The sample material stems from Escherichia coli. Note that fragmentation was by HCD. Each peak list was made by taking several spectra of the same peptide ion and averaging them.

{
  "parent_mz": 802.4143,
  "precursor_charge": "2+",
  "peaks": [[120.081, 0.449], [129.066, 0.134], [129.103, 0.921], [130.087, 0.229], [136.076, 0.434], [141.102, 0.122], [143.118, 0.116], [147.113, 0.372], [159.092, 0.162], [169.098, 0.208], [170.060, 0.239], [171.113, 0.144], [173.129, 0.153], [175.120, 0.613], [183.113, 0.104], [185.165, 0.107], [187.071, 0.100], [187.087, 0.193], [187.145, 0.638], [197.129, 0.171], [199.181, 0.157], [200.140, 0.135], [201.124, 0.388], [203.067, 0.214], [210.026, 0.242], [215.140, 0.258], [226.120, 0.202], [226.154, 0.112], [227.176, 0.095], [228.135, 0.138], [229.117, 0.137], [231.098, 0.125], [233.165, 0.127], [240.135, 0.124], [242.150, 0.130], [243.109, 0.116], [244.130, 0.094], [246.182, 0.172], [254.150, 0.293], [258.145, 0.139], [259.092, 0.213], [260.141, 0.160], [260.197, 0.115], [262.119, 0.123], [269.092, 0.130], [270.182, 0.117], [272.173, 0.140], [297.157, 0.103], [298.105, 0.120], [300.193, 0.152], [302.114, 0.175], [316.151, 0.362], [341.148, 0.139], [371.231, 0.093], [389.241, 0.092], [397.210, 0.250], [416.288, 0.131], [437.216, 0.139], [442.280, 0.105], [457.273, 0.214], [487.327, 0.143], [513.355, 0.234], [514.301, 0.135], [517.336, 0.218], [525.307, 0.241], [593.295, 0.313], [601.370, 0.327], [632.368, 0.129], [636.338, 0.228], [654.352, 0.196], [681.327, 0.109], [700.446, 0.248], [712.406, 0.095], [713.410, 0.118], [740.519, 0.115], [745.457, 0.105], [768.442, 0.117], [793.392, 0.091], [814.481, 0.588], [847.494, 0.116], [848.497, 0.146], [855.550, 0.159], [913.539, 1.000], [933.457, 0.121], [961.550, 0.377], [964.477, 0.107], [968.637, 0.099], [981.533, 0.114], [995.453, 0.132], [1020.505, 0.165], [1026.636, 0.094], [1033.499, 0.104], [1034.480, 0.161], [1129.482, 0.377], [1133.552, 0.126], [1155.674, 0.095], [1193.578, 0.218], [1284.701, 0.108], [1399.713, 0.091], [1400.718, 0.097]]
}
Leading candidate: TW[+31.9898]EEIPALDKELK (99%)
Mods: dioxidation on W2 | Theoretical neutral mass: 1602.8141 Da | Explained intensity: 21% | Cleavages seen: 10 of 12 | Species: Escherichia coli | Order taken from the database: T1-W2, P6-A7
Matched peaks: [(129.103, "y1-H2O"), (130.087, "y1-NH3"), (147.113, "y1"), (159.092, "W immonium"), (260.197, "y2"), (302.114, "b2-H2O"), (371.231, "y3-H2O"), (389.241, "y3"), (457.273, "y8^2+"), (517.336, "y4"), (632.368, "y5"), (745.457, "y6"), (913.539, "y8"), (1026.636, "y9"), (1155.674, "y10"), (1284.701, "y11")]